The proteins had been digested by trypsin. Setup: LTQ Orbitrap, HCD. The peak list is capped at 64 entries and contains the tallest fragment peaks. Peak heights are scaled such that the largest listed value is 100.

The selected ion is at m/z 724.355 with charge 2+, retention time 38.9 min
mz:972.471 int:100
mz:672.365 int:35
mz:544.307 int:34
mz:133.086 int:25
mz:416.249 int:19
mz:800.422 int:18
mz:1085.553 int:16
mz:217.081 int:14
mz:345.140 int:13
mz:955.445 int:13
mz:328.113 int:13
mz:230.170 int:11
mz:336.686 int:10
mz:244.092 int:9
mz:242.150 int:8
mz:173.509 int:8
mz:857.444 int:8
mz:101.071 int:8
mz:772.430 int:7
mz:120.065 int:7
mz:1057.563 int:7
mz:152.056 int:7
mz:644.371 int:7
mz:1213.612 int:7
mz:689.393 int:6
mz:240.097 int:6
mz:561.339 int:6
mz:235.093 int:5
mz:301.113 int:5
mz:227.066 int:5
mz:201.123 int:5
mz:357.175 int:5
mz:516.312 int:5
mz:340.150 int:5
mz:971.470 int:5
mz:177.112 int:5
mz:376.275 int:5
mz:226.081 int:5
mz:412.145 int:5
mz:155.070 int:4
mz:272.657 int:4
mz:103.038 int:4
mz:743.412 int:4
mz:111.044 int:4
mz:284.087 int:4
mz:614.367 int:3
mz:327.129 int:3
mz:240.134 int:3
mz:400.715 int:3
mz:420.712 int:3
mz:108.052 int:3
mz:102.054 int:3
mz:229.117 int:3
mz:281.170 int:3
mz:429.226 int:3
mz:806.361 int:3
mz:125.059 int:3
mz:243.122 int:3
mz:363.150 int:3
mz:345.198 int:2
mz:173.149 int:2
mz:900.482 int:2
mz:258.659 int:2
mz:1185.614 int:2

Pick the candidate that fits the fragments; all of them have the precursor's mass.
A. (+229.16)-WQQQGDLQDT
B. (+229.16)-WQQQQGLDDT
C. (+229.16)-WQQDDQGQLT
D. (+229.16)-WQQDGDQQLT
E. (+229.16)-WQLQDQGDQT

Option: A; peptide: (+229.16)-WQQQGDLQDT. The b and y ions that match come to 11 for A, 7 for B, 4 for C, 4 for D and 6 for E.

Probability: 0.99
Matched peaks: y1 +T at 120.065; y2 +D at 235.093; y3 +Q at 363.150; b1 +(+229.16)-W at 416.249; b2 +Q at 544.307; b3 +Q at 672.365; b4 +Q at 800.422; b5 +G at 857.444; b6 +D at 972.471; b7 +L at 1085.553; b8 +Q at 1213.612; y1-H2O at 102.054; y2-H2O at 217.081; y3-H2O at 345.140; b6-NH3 at 955.445; a2 at 516.312; a3 at 644.371; a4 at 772.430; a7 at 1057.563; a8 at 1185.614; int. DL-CO at 201.123; int. DL at 229.117; int. LQ at 242.150; int. QD at 244.092; int. QGD at 301.113; int. DLQ at 357.175; Imm-Q at 101.071; cleaved tag at 230.170